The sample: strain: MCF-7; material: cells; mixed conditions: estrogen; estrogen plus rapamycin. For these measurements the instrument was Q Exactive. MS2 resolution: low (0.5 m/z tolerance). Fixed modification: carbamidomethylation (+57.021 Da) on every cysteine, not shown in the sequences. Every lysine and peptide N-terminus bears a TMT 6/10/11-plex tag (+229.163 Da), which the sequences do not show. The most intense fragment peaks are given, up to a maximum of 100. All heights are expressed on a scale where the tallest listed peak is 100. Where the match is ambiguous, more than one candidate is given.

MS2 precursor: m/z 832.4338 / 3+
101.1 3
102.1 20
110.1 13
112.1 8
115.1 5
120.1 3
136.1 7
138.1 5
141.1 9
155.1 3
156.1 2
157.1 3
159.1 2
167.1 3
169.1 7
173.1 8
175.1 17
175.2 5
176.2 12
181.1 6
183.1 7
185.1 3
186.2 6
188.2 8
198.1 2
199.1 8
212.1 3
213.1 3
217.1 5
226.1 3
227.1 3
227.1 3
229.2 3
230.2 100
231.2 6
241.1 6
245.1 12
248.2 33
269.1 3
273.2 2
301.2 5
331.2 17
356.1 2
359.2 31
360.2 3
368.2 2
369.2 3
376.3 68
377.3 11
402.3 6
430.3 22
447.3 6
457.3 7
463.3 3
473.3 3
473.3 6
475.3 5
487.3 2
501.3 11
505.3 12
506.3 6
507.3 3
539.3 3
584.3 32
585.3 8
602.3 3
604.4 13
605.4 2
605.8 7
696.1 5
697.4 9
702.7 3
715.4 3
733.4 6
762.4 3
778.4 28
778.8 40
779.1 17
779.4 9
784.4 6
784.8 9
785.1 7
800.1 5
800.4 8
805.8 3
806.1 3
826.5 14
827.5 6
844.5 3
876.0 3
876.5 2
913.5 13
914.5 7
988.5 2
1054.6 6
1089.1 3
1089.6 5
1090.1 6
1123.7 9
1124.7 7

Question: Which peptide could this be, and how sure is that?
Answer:
#1 EFYMDKVLMEFVENSR (confidence 85%)
#2 anything else (confidence 15%)

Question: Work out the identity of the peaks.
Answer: 175.1 is y1 | 376.3 is y3 | 505.3 is y4 | 604.4 is y5 | 359.2 is b1 | 800.4 is b4 | 487.3 is y4-18 | 733.4 is y6-18 | 331.2 is a1 | 826.5 is prec-18^3 | 120.1 is immonium F | 136.1 is immonium Y | 360.2 is b1 13C | 377.3 is y3 13C | 605.4 is y5 13C

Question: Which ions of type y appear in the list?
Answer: y1, y3, y4 and y5.

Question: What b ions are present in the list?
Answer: b1 and b4.

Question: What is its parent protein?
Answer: Choline transporter-like protein 1 (SLC44A1, Q8WWI5), residues 615 to 630.

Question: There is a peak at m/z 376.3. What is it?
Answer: m/z 376.3 corresponds to y3, i.e. the last 3 residues (NSR), charge 1+.